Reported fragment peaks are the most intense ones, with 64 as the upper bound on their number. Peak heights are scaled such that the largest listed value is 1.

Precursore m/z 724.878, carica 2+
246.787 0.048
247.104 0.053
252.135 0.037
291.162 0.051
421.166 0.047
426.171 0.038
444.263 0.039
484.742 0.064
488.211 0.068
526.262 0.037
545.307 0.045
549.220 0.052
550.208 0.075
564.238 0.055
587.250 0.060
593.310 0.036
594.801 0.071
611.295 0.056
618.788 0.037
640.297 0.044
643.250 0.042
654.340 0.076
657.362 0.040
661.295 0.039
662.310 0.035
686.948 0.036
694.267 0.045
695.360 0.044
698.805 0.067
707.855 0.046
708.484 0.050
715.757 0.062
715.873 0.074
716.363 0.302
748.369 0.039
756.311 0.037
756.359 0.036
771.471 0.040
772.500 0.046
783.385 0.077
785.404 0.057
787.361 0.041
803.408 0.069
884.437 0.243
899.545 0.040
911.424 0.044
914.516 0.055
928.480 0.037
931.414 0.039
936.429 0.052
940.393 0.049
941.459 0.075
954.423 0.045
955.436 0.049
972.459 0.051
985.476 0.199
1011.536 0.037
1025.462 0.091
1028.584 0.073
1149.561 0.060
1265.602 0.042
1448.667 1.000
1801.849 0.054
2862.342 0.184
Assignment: QEYEQLIAK[Carbamidomethyl]NR (confidence 0.35); alternatively anything else (confidence 0.65)
Fragment ions: {"precursor-17(2+)": 716.363, "b4": 550.208, "precursor-18(2+)": 715.873, "y8": 1028.584, "b3": 421.166, "y4": 545.307, "y6": 771.471, "y7": 899.545, "y8-17": 1011.536}

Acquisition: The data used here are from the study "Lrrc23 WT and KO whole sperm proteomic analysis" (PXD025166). Sample species: Mus musculus. Sample details: material: sperm; genotype: wild type; extract: urea lysate, trypsin digest. Proteins were proteolysed with trypsin. Spectrometer: timsTOF Pro.